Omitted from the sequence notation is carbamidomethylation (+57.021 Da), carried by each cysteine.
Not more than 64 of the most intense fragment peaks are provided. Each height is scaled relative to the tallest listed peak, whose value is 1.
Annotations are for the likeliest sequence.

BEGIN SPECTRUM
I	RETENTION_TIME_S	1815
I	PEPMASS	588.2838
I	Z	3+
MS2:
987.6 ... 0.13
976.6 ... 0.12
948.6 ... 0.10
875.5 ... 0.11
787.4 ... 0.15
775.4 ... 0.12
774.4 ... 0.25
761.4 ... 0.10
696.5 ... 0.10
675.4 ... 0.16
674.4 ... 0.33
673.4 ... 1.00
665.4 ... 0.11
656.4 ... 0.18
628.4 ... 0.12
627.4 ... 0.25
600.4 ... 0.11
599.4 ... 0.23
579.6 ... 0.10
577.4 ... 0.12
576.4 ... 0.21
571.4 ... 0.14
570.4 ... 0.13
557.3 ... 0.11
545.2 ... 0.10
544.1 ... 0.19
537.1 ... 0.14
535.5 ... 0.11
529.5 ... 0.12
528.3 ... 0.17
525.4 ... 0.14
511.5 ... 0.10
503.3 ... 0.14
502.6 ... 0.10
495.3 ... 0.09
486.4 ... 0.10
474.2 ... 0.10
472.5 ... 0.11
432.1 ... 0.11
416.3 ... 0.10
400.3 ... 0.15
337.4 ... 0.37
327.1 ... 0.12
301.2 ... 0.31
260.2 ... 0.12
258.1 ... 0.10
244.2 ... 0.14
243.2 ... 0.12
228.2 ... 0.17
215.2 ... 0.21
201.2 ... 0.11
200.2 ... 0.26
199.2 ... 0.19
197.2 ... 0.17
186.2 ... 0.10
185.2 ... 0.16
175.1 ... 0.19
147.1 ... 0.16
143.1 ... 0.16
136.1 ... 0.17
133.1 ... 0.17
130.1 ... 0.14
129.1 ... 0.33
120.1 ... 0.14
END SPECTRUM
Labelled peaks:
  175.1 y1 +R
  416.3 y3 +QL
  576.4 y4 +C
  673.4 y5 +P
  337.4 y5 2+
  774.4 y6 +T
  875.5 y7 +T
  976.6 y8 +T
  301.2 b2 +YH
  400.3 b3 +V
  528.3 b4 +Q
  627.4 b5 +V
  787.4 b6 +C
  495.3 b8 2+ +TT
  656.4 y5-NH3
  486.4 b8-H2O 2+
  599.4 a5
  136.1 Y immonium
  628.4 b5 isotope
  775.4 y6 isotope
Assignment: YHVQVCTTTPCQLR [99%]
Elemental formula: C74H119N23O23S2
Calculated monoisotopic mass: 1761.8291 Da
Error: +0.3 ppm
Intensity explained: 41%
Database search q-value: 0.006
Taxon: Exaiptasia diaphana
Precursor neutral mass: 1761.830 Da
Order not fixed by the main ion series: Y1-H2, Q12-L13

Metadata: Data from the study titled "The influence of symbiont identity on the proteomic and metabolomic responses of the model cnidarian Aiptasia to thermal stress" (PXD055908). The analysed material came from Exaiptasia diaphana. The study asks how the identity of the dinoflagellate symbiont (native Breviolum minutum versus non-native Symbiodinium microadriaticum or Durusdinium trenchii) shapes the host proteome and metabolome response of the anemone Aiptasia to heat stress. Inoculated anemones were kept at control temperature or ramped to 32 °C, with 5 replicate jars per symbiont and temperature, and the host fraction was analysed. Sample conditions: material: host tissue fraction (symbionts removed). Cleaved with trypsin. Which instrument and fragmentation? Orbitrap Fusion Lumos and HCD. MS2 resolution: low (0.5 m/z tolerance).